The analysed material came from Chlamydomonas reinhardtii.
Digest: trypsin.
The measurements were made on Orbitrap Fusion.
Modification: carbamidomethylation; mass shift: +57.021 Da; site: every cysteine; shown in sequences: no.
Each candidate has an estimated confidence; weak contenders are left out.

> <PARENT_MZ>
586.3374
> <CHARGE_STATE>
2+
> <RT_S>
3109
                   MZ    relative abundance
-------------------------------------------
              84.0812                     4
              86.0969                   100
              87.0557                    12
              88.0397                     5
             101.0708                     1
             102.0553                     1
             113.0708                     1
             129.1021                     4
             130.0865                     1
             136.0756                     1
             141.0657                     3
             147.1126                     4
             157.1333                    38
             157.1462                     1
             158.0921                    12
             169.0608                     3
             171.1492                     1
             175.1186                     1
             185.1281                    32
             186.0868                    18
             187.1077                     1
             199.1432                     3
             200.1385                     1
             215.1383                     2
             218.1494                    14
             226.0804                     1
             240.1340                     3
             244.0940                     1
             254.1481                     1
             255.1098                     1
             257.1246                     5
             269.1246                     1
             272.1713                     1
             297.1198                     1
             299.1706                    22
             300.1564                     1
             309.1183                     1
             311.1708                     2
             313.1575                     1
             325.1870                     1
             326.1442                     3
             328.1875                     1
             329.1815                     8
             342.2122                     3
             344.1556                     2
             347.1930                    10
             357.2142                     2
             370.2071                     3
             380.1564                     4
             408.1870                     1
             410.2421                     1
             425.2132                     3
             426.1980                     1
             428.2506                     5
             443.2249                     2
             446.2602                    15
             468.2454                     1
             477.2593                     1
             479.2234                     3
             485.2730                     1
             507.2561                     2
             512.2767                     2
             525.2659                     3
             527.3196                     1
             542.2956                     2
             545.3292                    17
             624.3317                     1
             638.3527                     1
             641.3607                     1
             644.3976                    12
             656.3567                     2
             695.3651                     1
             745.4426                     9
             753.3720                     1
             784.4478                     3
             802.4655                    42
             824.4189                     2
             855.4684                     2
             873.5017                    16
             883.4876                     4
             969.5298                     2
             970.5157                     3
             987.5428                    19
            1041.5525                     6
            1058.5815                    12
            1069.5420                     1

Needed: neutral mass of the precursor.
Using (m/z − 1.00728) × 2, the mass is 1170.660 Da.

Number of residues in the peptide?
It has 12 residues.

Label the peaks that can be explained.
y1: 147.11
y2: 218.15
y3: 347.19
y4: 446.26
y5: 545.33
y6: 644.40
y7: 745.44
y8: 802.47
y9: 873.50
y10: 987.54
y11: 1058.58
b2: 185.13
b3: 299.17
b4: 370.21
y1-H2O: 129.10
y1-NH3: 130.09
y2-H2O: 200.14
y3-H2O: 329.18
y4-H2O: 428.25
y5-H2O: 527.32
y8-H2O: 784.45
y10-H2O: 969.53
y10-NH3: 970.52
y10-H2O 2+: 485.27
y11-NH3: 1041.55
a2: 157.13
a4: 342.21
int. AN-CO: 158.09
int. VV-CO: 171.15
int. AN: 186.09
int. VV: 199.14
int. ANA: 257.12
int. VEA: 300.16
int. VVE: 328.19
int. NAGT: 344.16
int. GTVV: 357.21
immonium K-NH3: 84.08
immonium L/I: 86.10
immonium N: 87.06
immonium E: 102.06

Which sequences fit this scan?
IANAGTVVVEAK (99%)